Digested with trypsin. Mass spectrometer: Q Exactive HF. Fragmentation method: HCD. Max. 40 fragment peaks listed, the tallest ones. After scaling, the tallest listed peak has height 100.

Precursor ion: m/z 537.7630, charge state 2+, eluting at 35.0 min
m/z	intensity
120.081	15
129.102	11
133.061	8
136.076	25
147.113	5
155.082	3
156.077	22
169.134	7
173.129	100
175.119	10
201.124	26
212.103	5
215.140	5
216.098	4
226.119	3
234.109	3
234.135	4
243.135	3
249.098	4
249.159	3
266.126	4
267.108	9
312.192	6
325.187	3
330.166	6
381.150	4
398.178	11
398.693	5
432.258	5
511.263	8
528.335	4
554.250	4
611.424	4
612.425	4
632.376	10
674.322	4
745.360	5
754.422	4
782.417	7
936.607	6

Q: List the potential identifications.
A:
1) SLEAYLNQH [0.99]

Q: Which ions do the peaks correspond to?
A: 173.129 a2; 201.124 b2; 136.076 immonium Y; 156.077 y1; 398.178 y3; 267.108 y2-NH3; 511.263 y4; 330.166 b3; 745.360 y6; 215.140 internal-LE-CO; 674.322 y5; 381.150 y3-NH3; 266.126 y2-H2O; 243.135 internal-LE

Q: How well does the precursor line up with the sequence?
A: The error is -2.5 ppm relative to the theoretical m/z of 537.7644.

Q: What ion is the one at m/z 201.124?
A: Ion b2 is the peak at m/z 201.124: the first 2 residues (SL), charge 1+.